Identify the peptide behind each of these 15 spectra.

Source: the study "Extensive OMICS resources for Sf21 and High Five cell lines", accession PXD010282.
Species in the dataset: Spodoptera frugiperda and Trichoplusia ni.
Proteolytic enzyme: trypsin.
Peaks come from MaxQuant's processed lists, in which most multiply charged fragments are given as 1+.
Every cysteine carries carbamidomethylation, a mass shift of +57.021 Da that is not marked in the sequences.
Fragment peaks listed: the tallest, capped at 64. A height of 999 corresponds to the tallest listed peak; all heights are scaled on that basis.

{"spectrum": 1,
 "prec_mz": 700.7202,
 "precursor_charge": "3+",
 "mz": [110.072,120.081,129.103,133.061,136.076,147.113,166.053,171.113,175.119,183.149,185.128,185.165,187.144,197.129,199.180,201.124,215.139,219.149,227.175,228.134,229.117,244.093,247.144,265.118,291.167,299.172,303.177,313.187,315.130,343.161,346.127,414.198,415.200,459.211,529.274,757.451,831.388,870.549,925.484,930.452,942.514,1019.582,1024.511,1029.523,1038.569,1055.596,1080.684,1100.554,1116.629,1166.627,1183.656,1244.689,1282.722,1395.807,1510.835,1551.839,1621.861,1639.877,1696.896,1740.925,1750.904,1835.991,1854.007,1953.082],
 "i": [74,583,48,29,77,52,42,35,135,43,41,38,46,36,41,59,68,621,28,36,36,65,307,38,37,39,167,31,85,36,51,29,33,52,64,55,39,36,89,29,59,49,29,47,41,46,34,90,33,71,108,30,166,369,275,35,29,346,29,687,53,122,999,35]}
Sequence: FVLTEDLVQIGLSRPEQR [99%]
Mass error: +0.6 ppm
Ion assignments: 120.081 -> imm(F) | 171.113 -> int IG | 175.119 -> y1 | 187.144 -> int LT-CO | 197.129 -> int LT-H2O | 201.124 -> int LS | 215.139 -> int LT | 219.149 -> a2 | 228.134 -> int VQ | 229.117 -> int DL | 247.144 -> b2 | 299.172 -> int QIG | 303.177 -> y2 | 346.127 -> int TED | 459.211 -> int LTED | 529.274 -> y4 | 925.484 -> y8-NH3 | 942.514 -> y8 | 1038.569 -> y9-NH3 | 1055.596 -> y9 | 1166.627 -> y10-NH3 | 1183.656 -> y10 | 1282.722 -> y11 | 1395.807 -> y12 | 1510.835 -> y13 | 1621.861 -> y14-H2O | 1639.877 -> y14 | 1740.925 -> y15 | 1835.991 -> y16-H2O | 1854.007 -> y16 | 1953.082 -> y17

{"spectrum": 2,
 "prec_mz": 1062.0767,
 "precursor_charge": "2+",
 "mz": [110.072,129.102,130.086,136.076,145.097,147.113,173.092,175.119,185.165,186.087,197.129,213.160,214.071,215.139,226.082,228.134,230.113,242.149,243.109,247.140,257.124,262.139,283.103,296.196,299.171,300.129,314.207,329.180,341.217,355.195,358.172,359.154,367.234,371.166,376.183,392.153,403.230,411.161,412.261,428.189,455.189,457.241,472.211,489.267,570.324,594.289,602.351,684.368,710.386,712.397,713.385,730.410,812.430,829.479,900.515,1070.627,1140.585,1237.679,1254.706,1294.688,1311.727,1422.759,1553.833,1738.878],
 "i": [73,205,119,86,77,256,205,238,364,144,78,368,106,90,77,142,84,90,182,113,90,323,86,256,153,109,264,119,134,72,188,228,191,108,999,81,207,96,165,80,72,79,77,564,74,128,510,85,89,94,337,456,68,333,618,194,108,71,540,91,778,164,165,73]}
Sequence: VITAGQNQGPSGIAVQLINDK [99%]
Mass error: +0.3 ppm
Ion assignments: 129.102 -> y1-H2O | 130.086 -> y1-NH3 | 145.097 -> int TA-CO | 147.113 -> y1 | 173.092 -> int TA | 185.165 -> a2 | 186.087 -> int GQ | 197.129 -> int IT-H2O | 213.160 -> b2 | 215.139 -> int IT | 228.134 -> int VQ | 230.113 -> int TAG | 242.149 -> int QL | 243.109 -> int QN | 257.124 -> int AGQ | 262.139 -> y2 | 296.196 -> b3-H2O | 299.171 -> int AVQ | 300.129 -> int GQN | 314.207 -> b3 | 329.180 -> int SGIA | 341.217 -> int VQL | 355.195 -> int PSGI | 358.172 -> y3-H2O | 359.154 -> y3-NH3 | 367.234 -> b4-H2O | 371.166 -> int QNQ | 376.183 -> y3 | 412.261 -> int IAVQ | 428.189 -> int GQNQ | 489.267 -> y4 | 570.324 -> b6 | 602.351 -> y5 | 684.368 -> b7 | 712.397 -> y6-H2O | 713.385 -> y6-NH3 | 730.410 -> y6 | 812.430 -> b8 | 829.479 -> y7 | 900.515 -> y8 | 1070.627 -> y10 | 1237.679 -> y12-NH3 | 1254.706 -> y12 | 1311.727 -> y13 | 1422.759 -> y14-NH3 | 1553.833 -> y15

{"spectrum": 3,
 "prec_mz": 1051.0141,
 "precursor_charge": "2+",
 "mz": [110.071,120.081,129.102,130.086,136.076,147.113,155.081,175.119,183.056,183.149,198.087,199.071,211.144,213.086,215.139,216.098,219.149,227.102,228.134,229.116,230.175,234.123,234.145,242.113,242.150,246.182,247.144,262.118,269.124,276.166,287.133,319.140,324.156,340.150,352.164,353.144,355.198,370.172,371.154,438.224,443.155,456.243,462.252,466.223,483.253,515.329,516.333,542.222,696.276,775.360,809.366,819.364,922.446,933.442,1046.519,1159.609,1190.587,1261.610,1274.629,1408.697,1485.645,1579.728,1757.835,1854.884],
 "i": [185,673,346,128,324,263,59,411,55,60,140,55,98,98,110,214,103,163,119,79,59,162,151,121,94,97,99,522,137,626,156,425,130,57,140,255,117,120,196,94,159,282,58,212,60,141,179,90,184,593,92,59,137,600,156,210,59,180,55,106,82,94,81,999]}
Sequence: NFGFVQFAEESSAQEAIVK [90%]
Mass error: -1.3 ppm
Ion assignments: 120.081 -> imm(F) | 129.102 -> y1-H2O | 130.086 -> y1-NH3 | 147.113 -> y1 | 234.123 -> a2 | 246.182 -> y2 | 262.118 -> b2 | 269.124 -> int SAQ-H2O | 287.133 -> int SAQ | 319.140 -> b3 | 352.164 -> int FGF | 1190.587 -> y11 | 1261.610 -> y12 | 1408.697 -> y13

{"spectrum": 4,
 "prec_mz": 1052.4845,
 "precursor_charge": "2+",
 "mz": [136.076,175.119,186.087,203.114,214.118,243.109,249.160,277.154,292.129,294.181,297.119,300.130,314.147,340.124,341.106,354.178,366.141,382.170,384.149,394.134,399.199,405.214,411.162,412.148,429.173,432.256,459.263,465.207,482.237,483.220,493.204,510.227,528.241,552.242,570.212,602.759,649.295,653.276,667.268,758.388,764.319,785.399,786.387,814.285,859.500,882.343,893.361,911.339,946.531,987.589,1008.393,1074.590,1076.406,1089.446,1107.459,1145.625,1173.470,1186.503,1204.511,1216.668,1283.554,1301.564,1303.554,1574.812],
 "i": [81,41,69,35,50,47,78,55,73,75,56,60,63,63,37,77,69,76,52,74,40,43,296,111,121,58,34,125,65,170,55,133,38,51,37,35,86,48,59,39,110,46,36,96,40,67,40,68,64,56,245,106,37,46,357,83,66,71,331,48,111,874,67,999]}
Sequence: LYQGQGGVPPPGAGGDDEDFK [90%]
Mass error: -0.0 ppm
Ion assignments: 136.076 -> imm(Y) | 186.087 -> int GAG | 214.118 -> int GGV | 243.109 -> int GQG | 249.160 -> a2 | 277.154 -> b2 | 294.181 -> y2 | 300.130 -> int GQGG | 314.147 -> int QGQ | 405.214 -> b3 | 602.759 -> y12 2+ | 653.276 -> y5 | 785.399 -> b8-H2O | 882.343 -> y8 | 1089.446 -> y11-H2O | 1107.459 -> y11 | 1186.503 -> y12-H2O | 1204.511 -> y12 | 1283.554 -> y13-H2O | 1301.564 -> y13

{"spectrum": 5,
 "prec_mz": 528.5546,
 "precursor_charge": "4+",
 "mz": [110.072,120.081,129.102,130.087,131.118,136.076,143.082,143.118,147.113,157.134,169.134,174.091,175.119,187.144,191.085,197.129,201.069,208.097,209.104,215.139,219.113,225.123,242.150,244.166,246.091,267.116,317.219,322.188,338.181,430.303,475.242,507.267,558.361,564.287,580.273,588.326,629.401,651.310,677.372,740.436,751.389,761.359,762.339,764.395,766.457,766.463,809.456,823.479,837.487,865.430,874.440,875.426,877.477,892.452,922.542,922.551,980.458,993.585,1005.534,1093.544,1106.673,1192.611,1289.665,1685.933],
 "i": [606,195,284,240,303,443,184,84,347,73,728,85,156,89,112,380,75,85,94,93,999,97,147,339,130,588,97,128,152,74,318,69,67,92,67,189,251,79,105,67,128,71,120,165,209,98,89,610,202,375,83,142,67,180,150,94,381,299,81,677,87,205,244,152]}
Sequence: LQALHAEELLAVGHAQLGLK [99%]
Mass error: -0.3 ppm
Ion assignments: 110.072 -> imm(H) | 129.102 -> y1-H2O | 130.087 -> y1-NH3 | 147.113 -> y1 | 225.123 -> b2-NH3 | 242.150 -> b2 | 317.219 -> y3 | 322.188 -> int ALH | 430.303 -> y4 | 558.361 -> y5 | 629.401 -> y6 | 766.457 -> y7 | 823.479 -> y8 | 874.440 -> b8-H2O | 875.426 -> b8-NH3 | 892.452 -> b8 | 922.551 -> y9 | 993.585 -> y10 | 1005.534 -> b9 | 1106.673 -> y11 | 1685.933 -> y16

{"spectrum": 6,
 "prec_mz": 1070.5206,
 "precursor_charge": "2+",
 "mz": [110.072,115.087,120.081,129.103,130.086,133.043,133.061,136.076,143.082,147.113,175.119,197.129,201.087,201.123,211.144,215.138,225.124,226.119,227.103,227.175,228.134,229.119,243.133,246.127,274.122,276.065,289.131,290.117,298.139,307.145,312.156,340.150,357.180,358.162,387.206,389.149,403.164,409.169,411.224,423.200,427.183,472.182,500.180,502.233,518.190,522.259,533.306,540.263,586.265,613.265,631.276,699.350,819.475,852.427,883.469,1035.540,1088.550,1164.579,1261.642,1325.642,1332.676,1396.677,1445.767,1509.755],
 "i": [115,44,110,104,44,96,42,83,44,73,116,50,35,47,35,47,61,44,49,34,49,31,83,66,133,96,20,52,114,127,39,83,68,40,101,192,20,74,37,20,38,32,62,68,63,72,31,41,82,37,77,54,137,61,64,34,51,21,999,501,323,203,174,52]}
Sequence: ELDCLLAPETDALLYM(ox)TR [99%]
Mass error: +1.8 ppm
Ion assignments: 133.043 -> imm(C(cam)) | 136.076 -> imm(Y) | 175.119 -> y1 | 215.138 -> a2 | 225.124 -> b2-H2O | 243.133 -> b2 | 298.139 -> int APE | 340.150 -> b3-H2O | 358.162 -> b3 | 387.206 -> int CLL | 389.149 -> int LDC | 411.224 -> int LAPE | 423.200 -> y3 | 500.180 -> b4-H2O | 502.233 -> int LDCL | 518.190 -> b4 | 522.259 -> y4-CH4SO | 586.265 -> y4 | 613.265 -> b5-H2O | 631.276 -> b5 | 699.350 -> y5 | 819.475 -> y7-CH4SO | 883.469 -> y7 | 1035.540 -> y9-CH4SO | 1164.579 -> y10-CH4SO | 1261.642 -> y11-CH4SO | 1325.642 -> y11 | 1332.676 -> y12-CH4SO | 1396.677 -> y12 | 1445.767 -> y13-CH4SO | 1509.755 -> y13

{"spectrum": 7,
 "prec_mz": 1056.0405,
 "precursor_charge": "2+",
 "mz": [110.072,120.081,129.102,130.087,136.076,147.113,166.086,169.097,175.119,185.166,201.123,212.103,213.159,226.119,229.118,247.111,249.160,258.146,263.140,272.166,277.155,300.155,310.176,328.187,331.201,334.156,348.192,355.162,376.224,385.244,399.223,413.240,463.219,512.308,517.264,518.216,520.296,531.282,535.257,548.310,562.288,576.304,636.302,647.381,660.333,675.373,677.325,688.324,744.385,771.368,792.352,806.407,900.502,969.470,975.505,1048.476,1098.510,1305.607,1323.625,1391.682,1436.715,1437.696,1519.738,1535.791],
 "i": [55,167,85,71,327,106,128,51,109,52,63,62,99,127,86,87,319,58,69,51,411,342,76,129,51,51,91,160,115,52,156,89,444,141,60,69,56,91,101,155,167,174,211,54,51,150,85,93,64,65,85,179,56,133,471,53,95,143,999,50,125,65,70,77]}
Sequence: YLADIVIPQEYGLTMQEK [99%]
Mass error: +0.4 ppm
Ion assignments: 129.102 -> y1-H2O | 130.087 -> y1-NH3 | 136.076 -> imm(Y) | 147.113 -> y1 | 185.166 -> int IV-CO | 201.123 -> int DI-CO | 213.159 -> int IV | 226.119 -> int PQ | 229.118 -> int DI | 249.160 -> a2 | 258.146 -> y2-H2O | 277.155 -> b2 | 300.155 -> int LAD | 328.187 -> int DIV | 348.192 -> b3 | 355.162 -> int PQE | 399.223 -> int ADIV | 413.240 -> int LADI | 463.219 -> b4 | 535.257 -> y4 | 548.310 -> a5 | 576.304 -> b5 | 636.302 -> y5 | 647.381 -> a6 | 675.373 -> b6 | 688.324 -> int PQEYGL | 806.407 -> y7 | 969.470 -> y8 | 1098.510 -> y9 | 1305.607 -> y11-H2O | 1323.625 -> y11 | 1436.715 -> y12 | 1437.696 -> y12 isotope | 1535.791 -> y13

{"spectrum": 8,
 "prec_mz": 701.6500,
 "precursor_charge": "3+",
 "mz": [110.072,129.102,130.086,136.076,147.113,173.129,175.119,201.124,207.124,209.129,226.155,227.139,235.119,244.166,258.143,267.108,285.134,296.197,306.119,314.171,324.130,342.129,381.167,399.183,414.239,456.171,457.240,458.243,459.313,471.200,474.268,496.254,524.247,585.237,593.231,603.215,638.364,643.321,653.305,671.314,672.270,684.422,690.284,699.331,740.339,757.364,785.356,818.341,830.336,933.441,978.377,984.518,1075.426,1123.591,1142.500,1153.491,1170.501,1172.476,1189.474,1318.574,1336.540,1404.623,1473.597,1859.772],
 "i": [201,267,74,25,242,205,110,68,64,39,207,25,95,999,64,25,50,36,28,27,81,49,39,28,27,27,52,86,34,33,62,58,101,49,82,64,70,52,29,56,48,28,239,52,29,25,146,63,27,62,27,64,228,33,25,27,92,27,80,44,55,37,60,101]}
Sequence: SIGEHFNPCGAPHGGPEDPK [90%]
Mass error: +0.3 ppm
Ion assignments: 110.072 -> imm(H) | 129.102 -> y1-H2O | 130.086 -> y1-NH3 | 147.113 -> y1 | 173.129 -> a2 | 201.124 -> b2 | 207.124 -> int PH-CO | 226.155 -> y2-H2O | 227.139 -> y2-NH3 | 235.119 -> int PH | 244.166 -> y2 | 258.143 -> b3 | 267.108 -> int EH | 285.134 -> int HF | 306.119 -> int GEH-H2O | 324.130 -> int GEH | 342.129 -> int PED | 399.183 -> int HFN | 471.200 -> int GEHF | 496.254 -> a5 | 524.247 -> b5 | 643.321 -> a6 | 653.305 -> b6-H2O | 671.314 -> b6 | 699.331 -> y7 | 757.364 -> a7 | 785.356 -> b7 | 933.441 -> y9 | 1142.500 -> a11 | 1170.501 -> b11 | 1318.574 -> y13 | 1404.623 -> b13 | 1859.772 -> b18

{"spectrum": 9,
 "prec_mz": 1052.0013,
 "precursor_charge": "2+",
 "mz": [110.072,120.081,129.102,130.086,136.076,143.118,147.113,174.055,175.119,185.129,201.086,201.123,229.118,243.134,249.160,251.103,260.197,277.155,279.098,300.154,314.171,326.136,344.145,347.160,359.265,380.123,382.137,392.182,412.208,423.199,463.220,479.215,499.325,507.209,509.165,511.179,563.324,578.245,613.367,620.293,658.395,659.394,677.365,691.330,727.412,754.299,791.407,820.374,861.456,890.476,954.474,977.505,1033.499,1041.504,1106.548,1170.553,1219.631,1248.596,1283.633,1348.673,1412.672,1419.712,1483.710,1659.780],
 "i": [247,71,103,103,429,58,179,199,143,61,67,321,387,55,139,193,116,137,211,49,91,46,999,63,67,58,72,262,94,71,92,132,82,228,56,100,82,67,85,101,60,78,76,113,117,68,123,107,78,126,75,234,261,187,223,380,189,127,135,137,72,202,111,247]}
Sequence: DLDYLAELESYNNGM(ox)VLK [99%]
Mass error: +0.1 ppm
Ion assignments: 129.102 -> y1-H2O | 130.086 -> y1-NH3 | 136.076 -> imm(Y) | 147.113 -> y1 | 185.129 -> int LA | 201.086 -> int AE | 201.123 -> a2 | 229.118 -> b2 | 243.134 -> int EL | 249.160 -> int YL-CO | 251.103 -> int SY | 260.197 -> y2 | 277.155 -> int YL | 279.098 -> int DY | 314.171 -> int LAE | 326.136 -> b3-H2O | 344.145 -> b3 | 359.265 -> y3 | 392.182 -> int LDY | 463.220 -> int DYLA | 479.215 -> a4 | 499.325 -> y5-CH4SO | 507.209 -> b4 | 563.324 -> y5 | 613.367 -> y6-CH4SO | 620.293 -> b5 | 677.365 -> y6 | 691.330 -> b6 | 727.412 -> y7-CH4SO | 791.407 -> y7 | 820.374 -> b7 | 890.476 -> y8-CH4SO | 954.474 -> y8 | 977.505 -> y9-CH4SO | 1041.504 -> y9 | 1106.548 -> y10-CH4SO | 1170.553 -> y10 | 1219.631 -> y11-CH4SO | 1283.633 -> y11 | 1348.673 -> y12-CH4SO | 1412.672 -> y12 | 1419.712 -> y13-CH4SO | 1483.710 -> y13

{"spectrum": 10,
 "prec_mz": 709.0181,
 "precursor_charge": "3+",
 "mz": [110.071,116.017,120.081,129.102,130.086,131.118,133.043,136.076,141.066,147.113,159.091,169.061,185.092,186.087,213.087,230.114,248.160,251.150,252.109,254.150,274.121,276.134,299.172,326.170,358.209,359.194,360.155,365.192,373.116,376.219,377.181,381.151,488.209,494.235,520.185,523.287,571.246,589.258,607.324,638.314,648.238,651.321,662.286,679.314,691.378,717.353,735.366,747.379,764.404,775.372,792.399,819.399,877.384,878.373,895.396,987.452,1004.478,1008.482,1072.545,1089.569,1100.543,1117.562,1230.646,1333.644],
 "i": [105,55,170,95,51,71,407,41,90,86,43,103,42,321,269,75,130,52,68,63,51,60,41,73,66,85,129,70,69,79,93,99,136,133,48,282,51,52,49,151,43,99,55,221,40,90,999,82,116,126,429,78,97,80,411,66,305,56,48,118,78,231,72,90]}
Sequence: ANIENHLPDLLCPDFQTK [99%]
Mass error: +0.7 ppm
Ion assignments: 110.071 -> imm(H) | 120.081 -> imm(F) | 129.102 -> y1-H2O | 130.086 -> y1-NH3 | 133.043 -> imm(C(cam)) | 147.113 -> y1 | 169.061 -> b2-NH3 | 185.092 -> int PD-CO | 186.087 -> b2 | 213.087 -> int PD | 230.114 -> int QT | 248.160 -> y2 | 251.150 -> int HL | 252.109 -> int NH | 274.121 -> int LC | 276.134 -> int FQ | 299.172 -> b3 | 326.170 -> int LPD | 358.209 -> y3-H2O | 359.194 -> y3-NH3 | 360.155 -> int PDF | 365.192 -> int NHL | 373.116 -> int CPD | 376.219 -> y3 | 377.181 -> int FQT | 381.151 -> int ENH | 488.209 -> int PDFQ | 494.235 -> b9-NH3 2+ | 520.185 -> int CPDF | 523.287 -> y4 | 589.258 -> int PDFQT | 638.314 -> y5 | 651.321 -> a6 | 662.286 -> b6-NH3 | 679.314 -> b6 | 717.353 -> y6-H2O | 735.366 -> y6 | 764.404 -> a7 | 775.372 -> b7-NH3 | 792.399 -> b7 | 877.384 -> y7-H2O | 878.373 -> y7-NH3 | 895.396 -> y7 | 987.452 -> b9-NH3 | 1004.478 -> b9 | 1008.482 -> y8 | 1089.569 -> a10 | 1100.543 -> b10-NH3 | 1117.562 -> b10 | 1230.646 -> b11 | 1333.644 -> y11

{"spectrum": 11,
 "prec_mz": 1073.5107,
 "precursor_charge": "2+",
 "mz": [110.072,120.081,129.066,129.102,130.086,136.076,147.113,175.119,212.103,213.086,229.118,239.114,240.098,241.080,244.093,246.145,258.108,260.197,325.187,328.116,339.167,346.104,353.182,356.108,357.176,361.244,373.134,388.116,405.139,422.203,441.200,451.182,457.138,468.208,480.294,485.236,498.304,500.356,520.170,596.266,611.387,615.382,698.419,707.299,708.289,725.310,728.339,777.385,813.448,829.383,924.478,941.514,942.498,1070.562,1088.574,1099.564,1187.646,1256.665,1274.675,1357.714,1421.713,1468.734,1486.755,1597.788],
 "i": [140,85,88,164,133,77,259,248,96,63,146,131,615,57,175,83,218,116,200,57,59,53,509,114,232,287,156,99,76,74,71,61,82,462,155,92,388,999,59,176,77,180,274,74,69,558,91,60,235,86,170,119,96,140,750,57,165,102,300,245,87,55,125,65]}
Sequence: (pyro)-QQLDQEM(ox)SVFQDSLHTLK [99%]
Mass error: +0.9 ppm | Protein's organism: Spodoptera frugiperda
Ion assignments: 110.072 -> imm(H) | 120.081 -> imm(F) | 129.102 -> y1-H2O | 130.086 -> y1-NH3 | 147.113 -> y1 | 212.103 -> a2 | 229.118 -> int LD | 239.114 -> int HT | 240.098 -> b2 | 244.093 -> int DQ | 258.108 -> int QE | 260.197 -> y2 | 325.187 -> a3 | 353.182 -> b3 | 357.176 -> int QLD | 361.244 -> y3 | 373.134 -> int DQE | 405.139 -> int QEM(ox) | 451.182 -> b4-NH3 | 468.208 -> b4 | 480.294 -> y4-H2O | 485.236 -> int QLDQ | 498.304 -> y4 | 520.170 -> int DQEM(ox) | 596.266 -> b5 | 611.387 -> y5 | 698.419 -> y6 | 707.299 -> b6-H2O | 708.289 -> b6-NH3 | 725.310 -> b6 | 813.448 -> y7 | 924.478 -> y8-NH3 | 1070.562 -> y9-H2O | 1088.574 -> y9 | 1187.646 -> y10 | 1256.665 -> y11-H2O | 1274.675 -> y11 | 1357.714 -> y12-CH4SO | 1421.713 -> y12 | 1486.755 -> y13-CH4SO

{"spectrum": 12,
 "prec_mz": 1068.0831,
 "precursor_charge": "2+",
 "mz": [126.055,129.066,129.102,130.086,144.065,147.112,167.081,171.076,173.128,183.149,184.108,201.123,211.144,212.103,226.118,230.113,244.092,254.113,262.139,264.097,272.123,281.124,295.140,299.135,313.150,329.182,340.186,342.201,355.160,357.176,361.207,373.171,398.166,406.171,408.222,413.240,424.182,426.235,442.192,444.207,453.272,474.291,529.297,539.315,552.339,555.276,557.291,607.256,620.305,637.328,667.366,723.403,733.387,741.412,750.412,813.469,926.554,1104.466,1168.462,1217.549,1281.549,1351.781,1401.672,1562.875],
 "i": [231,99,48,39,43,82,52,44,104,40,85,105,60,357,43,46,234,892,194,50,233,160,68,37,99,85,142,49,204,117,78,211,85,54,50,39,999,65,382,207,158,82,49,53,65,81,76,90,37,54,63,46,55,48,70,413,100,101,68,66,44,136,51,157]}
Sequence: (ac)-TQTSLPNPNTLLPLELVDK [99%]
Mass error: -0.2 ppm | Protein's organism: Spodoptera frugiperda
Ion assignments: 129.102 -> y1-H2O | 130.086 -> y1-NH3 | 144.065 -> b1 | 147.112 -> y1 | 173.128 -> int SL-CO | 183.149 -> int LP-CO | 184.108 -> int PN-CO | 201.123 -> int SL | 211.144 -> int LP | 212.103 -> int PN | 230.113 -> int QT | 254.113 -> b2-H2O | 262.139 -> y2 | 272.123 -> b2 | 295.140 -> int PNT-H2O | 313.150 -> int PNT | 329.182 -> int NTL | 340.186 -> int PLE | 342.201 -> int ELV | 355.160 -> b3-H2O | 361.207 -> y3 | 373.171 -> b3 | 426.235 -> int PNTL | 442.192 -> b4-H2O | 453.272 -> int LPLE | 474.291 -> y4 | 539.315 -> int PNTLL | 552.339 -> int PLELV | 555.276 -> b5-H2O | 637.328 -> int PNPNTL | 667.366 -> int PLELVD | 813.469 -> y7 | 926.554 -> y8 | 1351.781 -> y12 | 1562.875 -> y14

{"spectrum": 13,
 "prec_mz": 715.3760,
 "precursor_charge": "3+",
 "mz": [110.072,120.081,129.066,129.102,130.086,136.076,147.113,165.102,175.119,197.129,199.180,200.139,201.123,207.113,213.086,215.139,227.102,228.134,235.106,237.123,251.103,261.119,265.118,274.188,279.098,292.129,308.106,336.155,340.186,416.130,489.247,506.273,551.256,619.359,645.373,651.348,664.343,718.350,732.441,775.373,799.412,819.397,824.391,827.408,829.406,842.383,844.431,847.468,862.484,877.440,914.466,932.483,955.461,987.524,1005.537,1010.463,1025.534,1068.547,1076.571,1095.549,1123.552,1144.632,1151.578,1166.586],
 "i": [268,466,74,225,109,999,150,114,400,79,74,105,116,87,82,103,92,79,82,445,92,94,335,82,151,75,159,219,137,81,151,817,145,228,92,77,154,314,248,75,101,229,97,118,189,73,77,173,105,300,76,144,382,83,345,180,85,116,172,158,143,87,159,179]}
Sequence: LNGHEIYQLAGTDIIPYAR [99%]
Mass error: -0.0 ppm
Ion assignments: 110.072 -> imm(H) | 129.066 -> int AG | 136.076 -> imm(Y) | 175.119 -> y1 | 200.139 -> a2 | 207.113 -> int YA-CO | 228.134 -> b2 | 235.106 -> int YA | 261.119 -> int PY | 292.129 -> int YQ | 489.247 -> y4-NH3 | 506.273 -> y4 | 551.256 -> b5 | 619.359 -> y5 | 664.343 -> b6 | 732.441 -> y6 | 799.412 -> a7 | 827.408 -> b7 | 847.468 -> y7 | 955.461 -> b8 | 987.524 -> y9-H2O | 1005.537 -> y9 | 1068.547 -> b9 | 1076.571 -> y10

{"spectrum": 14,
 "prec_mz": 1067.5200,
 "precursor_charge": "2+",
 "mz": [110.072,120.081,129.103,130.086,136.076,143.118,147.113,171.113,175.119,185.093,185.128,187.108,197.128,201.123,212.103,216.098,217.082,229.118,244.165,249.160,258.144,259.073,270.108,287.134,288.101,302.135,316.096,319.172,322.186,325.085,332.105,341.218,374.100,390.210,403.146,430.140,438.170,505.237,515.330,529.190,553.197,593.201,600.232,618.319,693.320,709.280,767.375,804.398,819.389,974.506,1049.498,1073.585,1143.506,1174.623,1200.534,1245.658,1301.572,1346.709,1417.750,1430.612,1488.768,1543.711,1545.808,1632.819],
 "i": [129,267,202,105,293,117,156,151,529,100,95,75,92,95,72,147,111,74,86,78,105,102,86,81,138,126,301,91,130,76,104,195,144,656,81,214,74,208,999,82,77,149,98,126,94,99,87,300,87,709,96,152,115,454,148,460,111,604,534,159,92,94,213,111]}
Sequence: VASEDSGAATATVGLWIDAGSR [99%]
Mass error: -3.9 ppm | Protein's organism: Spodoptera frugiperda
Ion assignments: 143.118 -> a2 | 171.113 -> b2 | 175.119 -> y1 | 201.123 -> int TV | 216.098 -> int SGA | 217.082 -> int SE | 229.118 -> int ID | 258.144 -> b3 | 287.134 -> int SGAA | 319.172 -> y3 | 332.105 -> int SED | 390.210 -> y4 | 403.146 -> int ASED | 505.237 -> y5 | 618.319 -> y6 | 804.398 -> y7 | 974.506 -> y9 | 1073.585 -> y10 | 1174.623 -> y11 | 1245.658 -> y12 | 1346.709 -> y13 | 1417.750 -> y14 | 1488.768 -> y15 | 1545.808 -> y16 | 1632.819 -> y17

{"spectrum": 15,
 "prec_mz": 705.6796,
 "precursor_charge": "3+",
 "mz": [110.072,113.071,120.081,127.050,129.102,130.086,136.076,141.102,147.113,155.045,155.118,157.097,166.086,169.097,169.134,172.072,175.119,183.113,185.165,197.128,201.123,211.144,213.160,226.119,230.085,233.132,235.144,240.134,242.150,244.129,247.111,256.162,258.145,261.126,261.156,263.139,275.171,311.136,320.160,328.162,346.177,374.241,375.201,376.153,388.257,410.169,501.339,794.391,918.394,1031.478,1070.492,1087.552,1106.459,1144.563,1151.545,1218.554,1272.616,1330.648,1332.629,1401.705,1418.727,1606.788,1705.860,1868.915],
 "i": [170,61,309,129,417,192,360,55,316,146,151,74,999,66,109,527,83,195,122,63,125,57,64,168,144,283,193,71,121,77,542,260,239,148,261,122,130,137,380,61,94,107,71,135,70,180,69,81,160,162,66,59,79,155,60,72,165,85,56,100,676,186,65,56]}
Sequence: VM(ox)YVGMPASEDRFDILQK [90%]
Mass error: -0.3 ppm | Protein's organism: Spodoptera frugiperda
Ion assignments: 120.081 -> imm(F) | 129.102 -> y1-H2O | 130.086 -> y1-NH3 | 136.076 -> imm(Y) | 147.113 -> y1 | 183.113 -> b2-CH4SO | 247.111 -> b2 | 258.145 -> y2-NH3 | 275.171 -> y2 | 320.160 -> int YVG | 346.177 -> b3-CH4SO | 388.257 -> y3 | 410.169 -> b3 | 501.339 -> y4 | 1401.705 -> y12-NH3 | 1418.727 -> y12 | 1606.788 -> y14 | 1705.860 -> y15 | 1868.915 -> y16